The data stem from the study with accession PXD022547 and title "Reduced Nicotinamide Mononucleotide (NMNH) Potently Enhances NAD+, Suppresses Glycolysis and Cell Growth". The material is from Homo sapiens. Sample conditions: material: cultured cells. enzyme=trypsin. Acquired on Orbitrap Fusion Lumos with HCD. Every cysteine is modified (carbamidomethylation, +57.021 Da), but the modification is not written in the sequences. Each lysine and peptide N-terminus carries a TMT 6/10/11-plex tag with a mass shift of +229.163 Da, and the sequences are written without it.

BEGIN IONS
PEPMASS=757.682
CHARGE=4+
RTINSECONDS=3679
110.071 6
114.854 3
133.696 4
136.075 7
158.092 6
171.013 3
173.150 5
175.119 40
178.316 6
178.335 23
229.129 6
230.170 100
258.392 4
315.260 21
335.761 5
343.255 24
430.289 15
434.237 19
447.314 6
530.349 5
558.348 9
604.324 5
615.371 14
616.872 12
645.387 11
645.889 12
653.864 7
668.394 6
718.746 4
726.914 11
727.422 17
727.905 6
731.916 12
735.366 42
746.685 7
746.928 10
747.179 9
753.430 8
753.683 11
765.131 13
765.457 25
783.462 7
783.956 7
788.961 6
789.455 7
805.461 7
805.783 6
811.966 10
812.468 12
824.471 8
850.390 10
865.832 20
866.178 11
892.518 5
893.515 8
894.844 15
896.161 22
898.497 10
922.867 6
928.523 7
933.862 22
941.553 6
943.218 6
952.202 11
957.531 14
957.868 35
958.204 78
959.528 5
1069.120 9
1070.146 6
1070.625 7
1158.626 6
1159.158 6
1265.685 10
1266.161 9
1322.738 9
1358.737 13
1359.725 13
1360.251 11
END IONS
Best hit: ISQGPYKGYIGVVKDATESTAR 0.99
Cleavages seen: 15 of 21
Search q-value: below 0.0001
Source protein: Transcription elongation factor SPT5 (SUPT5H, O00267)
Protein positions: 712-733
Protein's organism: Homo sapiens
Observed mass: 3026.699 Da
Order not shown by the fragments: P5-K7, A16-E18, S19-A21
Matched peaks:
m/z 136.075: Imm-Y
m/z 158.092: y1-NH3+
m/z 175.119: y1+
m/z 229.129: y2-NH3+
m/z 230.170: tag ion
m/z 315.260: a1+
m/z 343.255: b1+
m/z 430.289: b2+
m/z 434.237: y4+
m/z 530.349: a3+
m/z 558.348: b3+
m/z 604.324: y9++
m/z 615.371: b4+
m/z 616.872: b7++
m/z 645.387: b8++
m/z 645.889: b8++ M+1
m/z 653.864: y10++
m/z 726.914: b9++
m/z 727.422: b9++ M+1
m/z 731.916: y12++
m/z 735.366: y7+
m/z 753.430: prec-NH3++++
m/z 753.683: prec-NH3++++ M+1
m/z 765.131: b15+++
m/z 783.462: b10++
m/z 811.966: b11++
m/z 812.468: b11++ M+1
m/z 850.390: y8+
m/z 898.497: y15++